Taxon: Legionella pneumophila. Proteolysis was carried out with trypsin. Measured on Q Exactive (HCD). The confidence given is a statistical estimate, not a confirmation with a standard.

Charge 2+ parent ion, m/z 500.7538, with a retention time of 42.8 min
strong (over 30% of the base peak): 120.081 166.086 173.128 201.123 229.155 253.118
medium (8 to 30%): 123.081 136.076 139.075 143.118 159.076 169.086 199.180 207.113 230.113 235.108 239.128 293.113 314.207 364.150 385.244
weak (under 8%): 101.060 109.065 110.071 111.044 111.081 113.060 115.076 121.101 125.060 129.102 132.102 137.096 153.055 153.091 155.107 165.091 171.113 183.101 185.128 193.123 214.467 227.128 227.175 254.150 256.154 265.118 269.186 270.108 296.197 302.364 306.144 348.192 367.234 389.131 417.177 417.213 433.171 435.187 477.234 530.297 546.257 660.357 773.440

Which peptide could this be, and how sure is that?
SLLAYEASF (confident, 99%)

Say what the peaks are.
120.081 = immonium F | 136.076 = immonium Y | 159.076 = internal AS | 166.086 = y1 | 173.128 = a2 | 185.128 = internal LA | 199.180 = internal LL-CO | 201.123 = b2 | 227.175 = internal LL | 235.108 = y2-H2O | 253.118 = y2 | 265.118 = internal YE-CO | 293.113 = internal YE | 296.197 = b3-H2O | 306.144 = y3-H2O | 314.207 = b3 | 348.192 = internal LAY | 364.150 = internal AYE | 367.234 = b4-H2O | 385.244 = b4 | 435.187 = y4-H2O | 477.234 = internal LAYE | 530.297 = b5-H2O

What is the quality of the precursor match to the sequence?
The error is +1.7 ppm, given a calculated m/z of 500.7529.